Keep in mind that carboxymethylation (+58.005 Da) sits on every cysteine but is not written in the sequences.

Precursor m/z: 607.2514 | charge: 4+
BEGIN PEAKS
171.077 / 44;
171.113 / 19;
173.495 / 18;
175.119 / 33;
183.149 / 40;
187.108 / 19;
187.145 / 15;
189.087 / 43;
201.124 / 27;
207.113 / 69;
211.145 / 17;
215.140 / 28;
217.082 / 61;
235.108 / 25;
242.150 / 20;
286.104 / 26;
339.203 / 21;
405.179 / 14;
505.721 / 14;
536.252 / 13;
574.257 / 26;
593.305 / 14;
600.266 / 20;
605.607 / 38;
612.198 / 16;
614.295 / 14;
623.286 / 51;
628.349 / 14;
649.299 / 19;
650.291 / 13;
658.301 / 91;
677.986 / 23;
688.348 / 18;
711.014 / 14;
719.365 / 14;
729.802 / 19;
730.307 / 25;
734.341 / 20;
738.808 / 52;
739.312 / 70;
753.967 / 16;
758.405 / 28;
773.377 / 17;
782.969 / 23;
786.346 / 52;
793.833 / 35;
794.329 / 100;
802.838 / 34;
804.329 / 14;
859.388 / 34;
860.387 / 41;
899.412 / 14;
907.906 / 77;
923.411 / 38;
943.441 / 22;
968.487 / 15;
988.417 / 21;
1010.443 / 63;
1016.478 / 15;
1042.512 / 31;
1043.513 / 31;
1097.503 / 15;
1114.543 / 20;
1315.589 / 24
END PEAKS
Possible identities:
1. TDSFCPLQCPAHSHYSVCTR, confident, 99%
Mods: only the fixed ones
Precursor error: -0.3 ppm
Matched intensity: 68%
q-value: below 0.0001
Precursor neutral mass: 2424.976 Da
Residues whose order the peaks leave open: T1-D2, S3-F4, P10-A11, V17-T19
Ion assignments: y1 at 175.119, PL-CO internal at 183.149, SV internal at 187.108, a2 at 189.087, SF-CO internal at 207.113, PL internal at 211.145, b2 at 217.082, SF internal at 235.108, LQ internal at 242.150, b3-H2O at 286.104, PLQ internal at 339.203, y8++ at 505.721, y4 at 536.252, y9++ at 574.257, y15+++ at 605.607, b5 at 612.198, y5 at 623.286, y11-H2O++ at 649.299, y11++ at 658.301, y12-H2O++ at 729.802, y12-H2O++ iso1 at 730.307, y12++ at 738.808, y12++ iso1 at 739.312, y6 at 786.346, y13-H2O++ at 793.833, y13-NH3++ at 794.329, y13++ at 802.838, b7-H2O at 804.329, y14++ at 859.388, y15++ at 907.906, y7 at 923.411, y16++ at 988.417, y8 at 1010.443, y11 at 1315.589

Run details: Organism of origin: Sus scrofa. Sample details: material: vocal fold; treatment: decellularized. For digestion, trypsin was used. Note that the instrument was Orbitrap Fusion.